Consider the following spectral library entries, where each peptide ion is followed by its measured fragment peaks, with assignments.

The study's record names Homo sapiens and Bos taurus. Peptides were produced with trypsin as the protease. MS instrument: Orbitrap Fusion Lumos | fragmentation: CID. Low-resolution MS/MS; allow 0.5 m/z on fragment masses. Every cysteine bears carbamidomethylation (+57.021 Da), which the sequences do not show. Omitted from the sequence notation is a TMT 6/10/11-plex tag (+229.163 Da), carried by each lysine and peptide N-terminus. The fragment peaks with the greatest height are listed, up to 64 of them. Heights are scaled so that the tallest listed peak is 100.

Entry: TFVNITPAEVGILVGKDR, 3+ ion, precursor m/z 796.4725
473.34 95
530.35 57
593.40 32 y9²⁺
593.95 24
617.35 37
691.41 43 b4
692.36 30
704.38 26 y4
741.96 54 y12²⁺
742.45 41
768.41 23
770.48 24
774.28 27
776.44 29 a5
777.67 22
778.16 25
782.51 26
804.52 31 b5
805.48 31
834.99 21
837.62 35
837.98 100
838.52 24
849.01 22 y14²⁺
855.42 27
859.67 34
863.78 27
864.26 60
873.63 29
873.95 58
874.36 22
878.38 31
905.52 90 b6
906.56 64 b6 iso1
916.59 28 y6
955.58 24 y16²⁺
959.00 21
963.41 53
963.76 35
1029.56 36 y7 or y17²⁺
1040.16 30
1040.59 38
1067.47 39
1067.77 67
1068.12 45
1068.54 30
1073.45 31
1073.79 40
1074.12 34
1086.60 31 y8
1087.71 22 y8 iso1
1107.03 51
1107.59 88 b17²⁺
1108.12 50
1108.65 31
1115.62 26
1116.12 45
1116.60 67
1117.07 48
1117.56 43
1118.13 22
1123.09 30
1170.97 37
1202.63 23 b9
Probability correct: 0.99

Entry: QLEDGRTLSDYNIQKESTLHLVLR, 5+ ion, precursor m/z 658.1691
230.19 9
376.28 23
387.29 7 y3
417.26 23
417.75 8
463.31 14
476.26 10
500.33 19 y4
545.26 14
572.32 8 a3 or b8²⁺
576.36 14
600.31 8 b3
615.14 7
629.31 8
630.37 15
631.37 21
637.36 18 y5
638.39 10
639.46 9
639.95 13
641.32 7
643.98 100
644.48 59
645.00 14
672.90 19 b10²⁺
673.33 12
697.70 14
700.36 21
700.84 14
712.84 13
713.38 7
715.33 62 b4
716.30 23 b4 iso1
726.02 8
750.53 7 y6
751.32 10
754.32 8
754.79 10
756.84 12
757.36 10
776.90 16 y11²⁺
777.42 11
777.91 12
778.38 7
782.31 7
783.61 14
784.00 9 b16³⁺
784.35 8
800.35 22
800.84 14
811.31 22
811.78 28 b12²⁺
812.30 13
812.87 9
813.43 7
833.45 8
840.54 26
846.88 9
884.01 13
884.39 13 b19³⁺
884.70 10
1159.57 13
1160.53 11
1161.59 8
Probability correct: 0.99

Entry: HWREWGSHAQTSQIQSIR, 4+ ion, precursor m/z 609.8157
375.21 14 y3
376.32 18
426.55 14
435.85 18
465.28 15
492.91 20
493.57 16
502.41 89 b10³⁺
502.95 42
503.30 61 y4
504.37 18 y4 iso1
515.22 16
521.50 22
530.04 99
530.62 29
536.04 54
553.01 38
553.43 25
557.26 21
559.12 100
559.66 20
564.76 21
565.29 15
584.85 20 b7²⁺
586.48 30
587.33 14
591.03 52
592.24 13
595.77 15
596.14 19
596.58 13
596.98 19
599.52 22
600.97 40
601.40 46
601.84 37
602.31 16
604.62 18
605.21 27
616.35 28 y5
644.61 16
645.26 33
646.06 18
653.33 73 b8²⁺
653.74 35
654.24 14
654.72 14
688.27 15
688.82 49 b9²⁺
689.29 39
744.44 38 y6
748.78 13
752.82 30 b10²⁺
753.41 20
759.93 14
760.39 13
828.51 13
831.46 41 y7
832.48 16 y7 iso1
837.48 22
837.91 50
911.44 20
932.51 43 y8
933.53 18 y8 iso1
Probability correct: 0.99